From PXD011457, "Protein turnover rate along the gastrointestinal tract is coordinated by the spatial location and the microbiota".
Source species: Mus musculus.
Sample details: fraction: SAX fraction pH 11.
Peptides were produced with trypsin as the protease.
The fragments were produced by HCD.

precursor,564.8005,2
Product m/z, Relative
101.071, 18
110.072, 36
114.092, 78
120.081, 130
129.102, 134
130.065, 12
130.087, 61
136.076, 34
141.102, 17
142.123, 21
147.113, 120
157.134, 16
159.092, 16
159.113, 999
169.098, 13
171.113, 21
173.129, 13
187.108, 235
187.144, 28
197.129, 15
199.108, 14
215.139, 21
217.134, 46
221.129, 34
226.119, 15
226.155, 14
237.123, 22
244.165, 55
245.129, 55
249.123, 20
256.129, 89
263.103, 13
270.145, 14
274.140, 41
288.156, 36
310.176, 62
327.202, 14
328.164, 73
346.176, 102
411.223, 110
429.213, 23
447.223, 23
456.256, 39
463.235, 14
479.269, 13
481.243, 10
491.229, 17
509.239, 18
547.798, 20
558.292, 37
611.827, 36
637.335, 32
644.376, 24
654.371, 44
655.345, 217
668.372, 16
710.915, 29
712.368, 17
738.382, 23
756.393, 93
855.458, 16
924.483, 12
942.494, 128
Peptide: SVSVTPFTYK [0.99]
Formula: C53H81N11O16 | Theoretical neutral mass: 1127.5863 Da | Error: +0.2 ppm | Matched intensity: 81% | Protein: Nuclear pore complex protein Nup153 (Nup153, E9Q3G8) | Protein's organism: Mus musculus | Measured neutral mass: 1127.586 Da
Identified fragments: 120.081 immonium F | 129.102 y1-H2O | 130.087 y1-NH3 | 136.076 immonium Y | 147.113 y1 | 159.113 a2 | 169.098 b2-H2O | 171.113 internal TP-CO | 187.108 b2 | 199.108 internal TP | 217.134 internal PF-CO | 221.129 internal FT-CO | 245.129 internal PF | 249.123 internal FT | 256.129 b3-H2O | 270.145 internal SVT-H2O | 274.140 b3 | 288.156 internal SVT | 310.176 y2 | 328.164 internal TPF-H2O | 346.176 internal TPF | 411.223 y3 | 447.223 internal TPFT | 463.235 y8-NH3²⁺ | 509.239 internal PFTY | 558.292 y4 | 637.335 y5-H2O | 655.345 y5 | 738.382 y6-H2O | 756.393 y6 | 855.458 y7 | 924.483 y8-H2O | 942.494 y8